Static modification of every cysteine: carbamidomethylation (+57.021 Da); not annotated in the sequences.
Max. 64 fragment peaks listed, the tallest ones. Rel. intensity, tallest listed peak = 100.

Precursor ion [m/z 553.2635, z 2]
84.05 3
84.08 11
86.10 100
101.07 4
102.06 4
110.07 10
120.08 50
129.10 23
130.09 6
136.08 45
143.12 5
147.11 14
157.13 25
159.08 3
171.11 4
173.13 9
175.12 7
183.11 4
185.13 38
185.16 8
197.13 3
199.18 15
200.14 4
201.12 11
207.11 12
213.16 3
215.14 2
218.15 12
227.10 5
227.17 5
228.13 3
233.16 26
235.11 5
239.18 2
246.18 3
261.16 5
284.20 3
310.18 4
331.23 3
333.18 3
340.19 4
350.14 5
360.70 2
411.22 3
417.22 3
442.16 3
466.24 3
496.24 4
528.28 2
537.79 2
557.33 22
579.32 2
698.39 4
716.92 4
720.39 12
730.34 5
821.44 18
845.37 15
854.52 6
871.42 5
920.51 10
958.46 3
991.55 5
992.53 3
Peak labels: 84.08: immonium K-NH3 | 86.10: immonium L/I | 120.08: immonium F | 129.10: y1-H2O | 130.09: y1-NH3 | 136.08: immonium Y | 147.11: y1 | 207.11: a2 | 235.11: b2 | 310.18: y2 | 350.14: b3 | 528.28: y4 | 871.42: y7
Candidates, best first:
1) YADDIAFYK 0.95
Chemical formula: C53H72N10O16
Monoisotopic mass: 1104.5128 Da
Mass error: -0.3 ppm
Cleavages seen: 5 of 8
Neutral mass: 1104.512 Da
Order not fixed by the main ion series: Y1-A2, D4-I5, A6-F7
Probable co-eluting peptide: LAVTYPEIAK, 2+, precursor 552.82. Ions: 185.13: b2 | 218.15: y2 | 284.20: b3 | 331.23: y3 | 557.33: y5 | 720.39: y6 | 821.44: y7 | 920.51: y8 | 991.55: y9

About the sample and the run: The sample was digested using trypsin.